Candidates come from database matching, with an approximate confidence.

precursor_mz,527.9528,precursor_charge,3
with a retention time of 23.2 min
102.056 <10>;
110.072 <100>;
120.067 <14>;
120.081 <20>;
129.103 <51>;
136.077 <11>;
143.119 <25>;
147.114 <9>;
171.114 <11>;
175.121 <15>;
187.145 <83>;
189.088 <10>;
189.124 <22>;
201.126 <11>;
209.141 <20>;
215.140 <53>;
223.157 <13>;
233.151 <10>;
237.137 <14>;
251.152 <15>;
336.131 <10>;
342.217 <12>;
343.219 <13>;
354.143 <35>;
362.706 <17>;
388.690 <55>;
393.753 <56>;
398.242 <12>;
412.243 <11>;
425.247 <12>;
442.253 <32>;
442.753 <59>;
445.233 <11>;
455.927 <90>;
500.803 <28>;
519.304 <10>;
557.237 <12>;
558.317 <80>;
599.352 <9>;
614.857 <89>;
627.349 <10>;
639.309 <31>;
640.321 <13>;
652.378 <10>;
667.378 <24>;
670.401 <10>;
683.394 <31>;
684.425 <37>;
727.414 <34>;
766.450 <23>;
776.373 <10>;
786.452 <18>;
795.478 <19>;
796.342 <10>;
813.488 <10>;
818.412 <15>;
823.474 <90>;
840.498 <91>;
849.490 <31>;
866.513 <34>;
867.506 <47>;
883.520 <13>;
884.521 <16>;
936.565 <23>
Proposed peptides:
#1 SEHIDVDVSGVLRR | fairly high
Modified residues: none | Elemental formula: C66H112N22O23 | Theoretical neutral mass: 1580.8271 Da | Mass error: +6.0 ppm | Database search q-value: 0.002
Marked peaks:
175.121,y1
393.753,y7++
500.803,y9++
558.317,y10++
614.857,y11++
683.394,y12++
455.927,y12+++
354.143,b3
796.342,b7
670.401,y6-NH3
883.520,y8-H2O
442.753,y8-NH3++
336.131,b3-H2O
189.088,a2
102.056,Imm-E
110.072,Imm-H

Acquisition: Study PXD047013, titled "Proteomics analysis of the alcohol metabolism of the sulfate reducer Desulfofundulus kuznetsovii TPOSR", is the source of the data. The sample was prepared from Desulfofundulus sp. TPOSR. Experimental condition: strain: TPOSR (DSM 110707); genome: GCF_011393055.1; material: cells; treatment: methanol (20 mM) as electron donor; time: mid-exponential phase. Proteolysis was carried out with trypsin. The mass spectrometer used was Orbitrap Exploris 480, with HCD as the fragmentation method.